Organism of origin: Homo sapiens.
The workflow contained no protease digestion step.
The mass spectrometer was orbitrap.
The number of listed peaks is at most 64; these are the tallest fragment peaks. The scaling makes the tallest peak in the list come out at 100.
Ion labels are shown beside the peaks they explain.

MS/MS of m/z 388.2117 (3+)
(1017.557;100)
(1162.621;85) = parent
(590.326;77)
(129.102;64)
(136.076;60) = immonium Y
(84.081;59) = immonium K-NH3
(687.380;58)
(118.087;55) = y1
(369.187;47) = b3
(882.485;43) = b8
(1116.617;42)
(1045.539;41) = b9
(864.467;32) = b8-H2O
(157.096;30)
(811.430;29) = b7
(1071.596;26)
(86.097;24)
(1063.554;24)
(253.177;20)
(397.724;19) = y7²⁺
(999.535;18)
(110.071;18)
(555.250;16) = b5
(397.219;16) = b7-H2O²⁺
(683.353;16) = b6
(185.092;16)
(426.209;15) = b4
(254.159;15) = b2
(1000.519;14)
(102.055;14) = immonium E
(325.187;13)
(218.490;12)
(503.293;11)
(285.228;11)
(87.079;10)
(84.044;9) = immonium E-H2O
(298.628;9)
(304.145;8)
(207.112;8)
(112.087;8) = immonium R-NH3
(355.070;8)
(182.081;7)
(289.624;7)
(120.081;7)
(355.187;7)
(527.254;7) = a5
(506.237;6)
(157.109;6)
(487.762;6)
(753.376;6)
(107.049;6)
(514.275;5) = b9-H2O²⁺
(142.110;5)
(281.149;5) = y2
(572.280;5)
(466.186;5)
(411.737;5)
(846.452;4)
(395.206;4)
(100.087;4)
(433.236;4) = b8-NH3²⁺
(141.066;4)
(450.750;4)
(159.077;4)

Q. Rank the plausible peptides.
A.
  RPDGEKKAYV [0.99]

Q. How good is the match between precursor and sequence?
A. theoretical_mz=388.2120; error=-0.8 ppm.

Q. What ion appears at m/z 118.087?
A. m/z 118.087 is due to y1, that is, the last residue (V), charge 1+.

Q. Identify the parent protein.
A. Large ribosomal subunit protein uL23 (RPL23A, P62750), residues 129 to 138.